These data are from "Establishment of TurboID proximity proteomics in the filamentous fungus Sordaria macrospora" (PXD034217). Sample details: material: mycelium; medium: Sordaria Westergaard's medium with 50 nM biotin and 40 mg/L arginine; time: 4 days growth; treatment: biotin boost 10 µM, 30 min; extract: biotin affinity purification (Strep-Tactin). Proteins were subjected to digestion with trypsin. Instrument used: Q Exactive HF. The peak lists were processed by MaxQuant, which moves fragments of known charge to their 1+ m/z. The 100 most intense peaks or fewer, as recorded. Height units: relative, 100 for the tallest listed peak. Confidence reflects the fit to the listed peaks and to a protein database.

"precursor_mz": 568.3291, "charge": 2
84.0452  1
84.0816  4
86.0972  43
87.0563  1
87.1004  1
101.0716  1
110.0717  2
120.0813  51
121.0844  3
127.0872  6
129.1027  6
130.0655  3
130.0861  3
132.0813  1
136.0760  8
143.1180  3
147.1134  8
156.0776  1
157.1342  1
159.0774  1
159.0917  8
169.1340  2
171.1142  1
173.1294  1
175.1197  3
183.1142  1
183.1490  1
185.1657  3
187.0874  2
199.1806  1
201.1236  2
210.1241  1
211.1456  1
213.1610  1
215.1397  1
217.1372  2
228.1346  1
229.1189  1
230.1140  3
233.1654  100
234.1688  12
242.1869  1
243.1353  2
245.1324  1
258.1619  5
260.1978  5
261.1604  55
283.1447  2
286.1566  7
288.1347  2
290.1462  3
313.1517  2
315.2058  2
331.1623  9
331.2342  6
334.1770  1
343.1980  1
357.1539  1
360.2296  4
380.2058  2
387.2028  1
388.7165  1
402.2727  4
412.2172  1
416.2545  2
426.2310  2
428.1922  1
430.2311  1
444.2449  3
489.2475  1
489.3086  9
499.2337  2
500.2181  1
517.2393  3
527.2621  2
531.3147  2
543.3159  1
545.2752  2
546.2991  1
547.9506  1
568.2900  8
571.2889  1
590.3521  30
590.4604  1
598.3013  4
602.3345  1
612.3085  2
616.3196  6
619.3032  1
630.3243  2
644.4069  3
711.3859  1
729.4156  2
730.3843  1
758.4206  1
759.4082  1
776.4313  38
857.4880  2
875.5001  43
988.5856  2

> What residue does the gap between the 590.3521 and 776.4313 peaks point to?
The residue mass of tryptophan (W) is 186.0793, which matches the gap of 186.0792.

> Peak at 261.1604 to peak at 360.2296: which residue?
The two peaks differ by 99.0692; this matches valine (V), residue mass 99.0684.

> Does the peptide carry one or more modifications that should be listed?
None.

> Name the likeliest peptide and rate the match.
* FIVWTSAAIK	high

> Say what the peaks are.
84.0816	immonium K-17
86.0972	immonium L/I
87.1004	immonium L/I M+1
120.0813	immonium F
121.0844	immonium F M+1
129.1027	y1-18
130.0861	y1-17
147.1134	y1
159.0774	int(SA)
159.0917	immonium W
185.1657	int(IV-28)
213.1610	int(IV)
230.1140	int(SAA)
233.1654	a2
234.1688	a2 M+1
242.1869	y2-18
258.1619	int(VW-28)
260.1978	y2
261.1604	b2
286.1566	int(VW)
288.1347	int(WT)
331.1623	int(TSAA)
331.2342	y3
343.1980	int(SAAI)
360.2296	b3
380.2058	y7-17^2+
387.2028	int(VWT)
388.7165	y7^2+
402.2727	y4
489.3086	y5
590.3521	y6
758.4206	y7-18
759.4082	y7-17
776.4313	y7
857.4880	y8-18
875.5001	y8
988.5856	y9

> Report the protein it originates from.
Large ribosomal subunit protein uL4 C-terminal domain-containing protein (SMACR_02606, A0A8S9A057), residues 252 to 261.